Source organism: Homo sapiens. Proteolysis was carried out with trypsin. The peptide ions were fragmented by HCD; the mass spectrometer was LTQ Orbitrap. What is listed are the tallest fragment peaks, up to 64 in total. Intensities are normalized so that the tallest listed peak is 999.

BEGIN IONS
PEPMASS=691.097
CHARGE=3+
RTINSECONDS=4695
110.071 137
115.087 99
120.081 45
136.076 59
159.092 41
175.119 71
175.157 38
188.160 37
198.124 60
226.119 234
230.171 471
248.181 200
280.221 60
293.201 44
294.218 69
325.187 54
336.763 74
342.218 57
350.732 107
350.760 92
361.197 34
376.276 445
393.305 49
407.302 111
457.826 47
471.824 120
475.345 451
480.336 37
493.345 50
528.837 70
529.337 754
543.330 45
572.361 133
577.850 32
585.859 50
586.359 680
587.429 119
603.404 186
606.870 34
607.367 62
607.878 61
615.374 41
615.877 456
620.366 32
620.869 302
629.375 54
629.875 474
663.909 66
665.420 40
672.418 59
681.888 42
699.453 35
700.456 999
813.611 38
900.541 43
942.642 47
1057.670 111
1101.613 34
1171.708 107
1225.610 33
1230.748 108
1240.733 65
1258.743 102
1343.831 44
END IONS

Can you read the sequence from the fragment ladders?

For precursor m/z 691.097 and charge 3+: neutral mass 2070.269 Da.

The y series is read from the C-terminus and starts from water plus a proton (19.018):
y1 376.276: +357.258 = K(+229.16)
y2 475.345: +99.069 = V
y3 603.404: +128.059 = Q
y4 700.456: +97.052 = P
Gap from the last y ion to MH+: 1370.82 = a gap, not read here

b series, reading in from the N-terminus, initial value a proton (1.007):
b1 587.429: +586.422 = K(+229.16) with the terminal +229.16
b? 942.642: +355.213 = a gap, not read here
b? 1057.670: +115.028 = D
b? 1171.708: +114.038 = N
b? 1258.743: +87.035 = S

Between the cleavages of b 1258.743 and y 700.456, by the precursor mass: 113.08 = L/I

These steps get as far as [+229.1629]-K[+229.1629]<355.213>DNSLPQVK[+229.1629], leaving the gaps open. Mass does not tell L from I, so L stands for either.

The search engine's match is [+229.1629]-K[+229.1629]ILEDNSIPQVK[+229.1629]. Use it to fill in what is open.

ILE accounts for the 355.213 gap (calc. 355.211).
Calculated mass 2070.266 Da; observed 2070.269 Da.

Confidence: confident
Peak labels: 198.124 [internal-PQ-CO]; 226.119 [internal-PQ]; 230.171 [intact tag]; 294.218 [b1++]; 325.187 [internal-PQV]; 342.218 [y4-NH3++]; 350.732 [y4++]; 350.760 [b2++]; 376.276 [y1]; 407.302 [b3++]; 471.824 [b4++]; 475.345 [y2]; 529.337 [b5++]; 577.850 [b6-NH3++]; 586.359 [b6++]; 587.429 [b1]; 603.404 [y3]; 620.869 [b7-H2O++]; 629.875 [b7++]; 700.456 [y4]; 942.642 [b4]; 1057.670 [b5]; 1171.708 [b6]; 1230.748 [a7]; 1240.733 [b7-H2O]; 1258.743 [b7]